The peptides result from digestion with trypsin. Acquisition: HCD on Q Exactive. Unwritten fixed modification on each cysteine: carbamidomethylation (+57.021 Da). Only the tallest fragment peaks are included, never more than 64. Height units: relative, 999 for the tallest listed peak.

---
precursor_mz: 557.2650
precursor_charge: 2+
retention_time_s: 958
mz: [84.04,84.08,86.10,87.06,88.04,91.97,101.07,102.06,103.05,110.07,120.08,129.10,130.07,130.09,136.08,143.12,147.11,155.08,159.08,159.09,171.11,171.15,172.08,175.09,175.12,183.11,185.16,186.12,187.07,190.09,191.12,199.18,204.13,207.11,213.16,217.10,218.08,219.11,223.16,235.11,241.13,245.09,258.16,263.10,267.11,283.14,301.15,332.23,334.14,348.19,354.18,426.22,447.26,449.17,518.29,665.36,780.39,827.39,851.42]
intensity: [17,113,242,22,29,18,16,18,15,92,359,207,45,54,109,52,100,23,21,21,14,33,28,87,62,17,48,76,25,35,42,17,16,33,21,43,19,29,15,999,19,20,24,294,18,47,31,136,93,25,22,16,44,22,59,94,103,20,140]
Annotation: 235.11 [a2], 120.08 [imm F], 263.10 [b2], 129.10 [y1-H2O], 851.42 [y8], 332.23 [y3], 84.08 [imm K-NH3], 780.39 [y7], 147.11 [y1], 665.36 [y6], 334.14 [b3], 186.12 [int(GK)], 518.29 [y5], 130.09 [y1-NH3], 447.26 [y4], 191.12 [int(FA-CO)], 301.15 [int(DGK)], 219.11 [int(FA)], 88.04 [a1], 187.07 [int(AD)], 449.17 [b4], 159.08 [int(AD-CO)], 245.09 [b2-H2O], 426.22 [y8^2+]
Ranked matches:
- DFADFADGKK: 98%
Modified residues: none
Elemental formula: C50H72N12O17
Monoisotopic mass: 1112.5138 Da
Error: +1.4 ppm
Intensity explained: 70%
Backbone bonds with an ion: 7 of 9
Residues the ladder does not order: D1-F2, G8-K9